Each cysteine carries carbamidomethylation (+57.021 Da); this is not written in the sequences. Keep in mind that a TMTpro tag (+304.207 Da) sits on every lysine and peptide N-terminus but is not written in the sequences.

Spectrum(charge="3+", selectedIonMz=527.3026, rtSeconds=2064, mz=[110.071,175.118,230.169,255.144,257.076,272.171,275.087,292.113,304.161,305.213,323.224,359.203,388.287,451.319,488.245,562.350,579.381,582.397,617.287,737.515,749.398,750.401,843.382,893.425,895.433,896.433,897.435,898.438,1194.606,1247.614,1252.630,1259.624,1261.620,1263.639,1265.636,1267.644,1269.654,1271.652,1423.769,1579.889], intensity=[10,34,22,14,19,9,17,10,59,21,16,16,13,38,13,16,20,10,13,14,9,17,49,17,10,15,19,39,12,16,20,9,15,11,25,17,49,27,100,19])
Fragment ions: 175.118 y1, 255.144 y2-NH3, 272.171 y2, 305.213 tag ion, 359.203 y3, 488.245 y4, 617.287 y5, 737.515 b1, 843.382 y7, 1579.889 precursor
Best candidate: KPEEESPR (secure)
Modifications: only the fixed ones
Elemental formula: C56[13C]14H116N14[15N]4O22
Precursor error: -0.2 ppm
Protein's organism: Mus musculus

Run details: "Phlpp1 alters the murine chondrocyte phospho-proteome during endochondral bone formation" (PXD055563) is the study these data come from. Taxonomy: Mus musculus. Experimental condition: material: chondrocytes; extract: total protein (unenriched); fraction: 11. Peptides were produced with trypsin as the protease. Measured on Orbitrap Fusion Lumos.